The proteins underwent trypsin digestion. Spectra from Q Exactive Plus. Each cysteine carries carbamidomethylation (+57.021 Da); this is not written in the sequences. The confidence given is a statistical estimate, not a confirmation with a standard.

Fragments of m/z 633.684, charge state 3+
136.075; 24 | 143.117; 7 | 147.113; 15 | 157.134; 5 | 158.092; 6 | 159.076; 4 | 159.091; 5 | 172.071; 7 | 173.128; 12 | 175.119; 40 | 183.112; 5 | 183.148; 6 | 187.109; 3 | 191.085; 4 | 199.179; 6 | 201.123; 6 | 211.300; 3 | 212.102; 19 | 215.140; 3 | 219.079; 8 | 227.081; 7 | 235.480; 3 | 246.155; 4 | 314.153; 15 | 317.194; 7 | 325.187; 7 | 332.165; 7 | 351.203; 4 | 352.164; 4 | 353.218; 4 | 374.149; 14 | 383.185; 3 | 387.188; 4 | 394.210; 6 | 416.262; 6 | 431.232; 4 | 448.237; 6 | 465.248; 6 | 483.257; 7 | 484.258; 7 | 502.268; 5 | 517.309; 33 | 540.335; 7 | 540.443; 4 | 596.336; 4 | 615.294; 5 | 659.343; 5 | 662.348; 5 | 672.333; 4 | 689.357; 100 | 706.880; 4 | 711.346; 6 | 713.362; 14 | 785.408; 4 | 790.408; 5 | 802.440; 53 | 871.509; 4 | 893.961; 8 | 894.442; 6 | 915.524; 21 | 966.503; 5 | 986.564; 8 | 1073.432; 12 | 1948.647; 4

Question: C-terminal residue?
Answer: Arginine, symbol R.

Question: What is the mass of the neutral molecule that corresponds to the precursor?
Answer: The m/z less the proton mass (1.00728), all multiplied by 3, is 1898.030 Da.

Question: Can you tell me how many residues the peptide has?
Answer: Residue count: 19.

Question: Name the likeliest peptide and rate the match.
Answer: MSIVAPNLSALIGDTVAAR (almost certain)

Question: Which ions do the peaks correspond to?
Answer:
y7: 689.357
y8: 802.440
y1: 175.119
y5: 517.309
y9: 915.524
int. PN: 212.102
b3-H2O: 314.153
b7: 713.362
int. SI-CO: 173.128
b2: 219.079
y10: 986.564
b3: 332.165
y3: 317.194
b5-H2O: 484.258
int. PNL: 325.187
int. PNLSA: 483.257
int. SI: 201.123
y1-NH3: 158.092
y4: 416.262
int. SI-H2O: 183.112
b10-H2O: 966.503
b5: 502.268
int. PNLSAL: 596.336
a2: 191.085
y8-NH3: 785.408
int. SA: 159.076
y2: 246.155
y7-NH3: 672.333
b4: 431.232
int. IGDT: 387.188

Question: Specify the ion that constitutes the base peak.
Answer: For m/z 689.357, the assignment is y7: the last 7 residues (GDTVAAR), charge 1+.

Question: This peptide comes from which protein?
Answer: Nucleolar protein 56 (PHATR_18579, B5Y4Z7), residues 298 to 316.